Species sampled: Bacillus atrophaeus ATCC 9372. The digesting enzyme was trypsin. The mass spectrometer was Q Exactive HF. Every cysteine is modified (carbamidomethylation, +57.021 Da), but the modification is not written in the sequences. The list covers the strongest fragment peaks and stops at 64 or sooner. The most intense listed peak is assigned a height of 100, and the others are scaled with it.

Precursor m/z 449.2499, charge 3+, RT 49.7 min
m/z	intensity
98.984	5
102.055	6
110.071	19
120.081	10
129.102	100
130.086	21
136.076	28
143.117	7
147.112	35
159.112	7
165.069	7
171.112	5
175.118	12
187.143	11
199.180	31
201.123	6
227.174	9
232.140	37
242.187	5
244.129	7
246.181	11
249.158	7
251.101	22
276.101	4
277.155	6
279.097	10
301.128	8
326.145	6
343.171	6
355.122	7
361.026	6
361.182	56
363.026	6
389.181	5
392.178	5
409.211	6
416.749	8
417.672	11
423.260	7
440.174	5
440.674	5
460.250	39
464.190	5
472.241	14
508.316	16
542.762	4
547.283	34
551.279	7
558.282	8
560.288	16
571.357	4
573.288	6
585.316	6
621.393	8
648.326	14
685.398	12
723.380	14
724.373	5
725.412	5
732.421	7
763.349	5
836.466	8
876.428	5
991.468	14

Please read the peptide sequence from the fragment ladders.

Given a precursor m/z of 449.2499 and a charge of 3+, the neutral mass equals 1344.728 Da.

The y series is read from the C-terminus and starts from water plus a proton (19.018):
y1 175.118: +156.100 = R
y2 232.140: +57.022 = G
y3 361.182: +129.042 = E
y4 460.250: +99.068 = V
y5 547.283: +87.033 = S
y6 648.326: +101.043 = T
y7 763.349: +115.023 = D
y8 876.428: +113.079 = L/I
y9 991.468: +115.040 = D
Last y -> MH+ (whole peptide): 354.27 = a gap (residues unknown)

From these steps alone: (354.27 Da)DLDTSVEGR. Mass does not tell L from I, so L stands for either.

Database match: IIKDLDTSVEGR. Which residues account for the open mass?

The gap of 354.27 is IIK, calculated 354.263.
Whole peptide: calculated 1344.725 Da, measured 1344.728.

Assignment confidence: 99%
Explained peaks:
361.182,y3
460.250,y4
232.140,y2
547.283,y5
199.180,a2
560.288,y10²⁺
472.241,internal KDLD
648.326,y6
991.468,y9
175.118,y1
227.174,b2
551.279,y10-H2O²⁺
343.171,y3-H2O
102.055,immonium E
763.349,y7
876.428,y8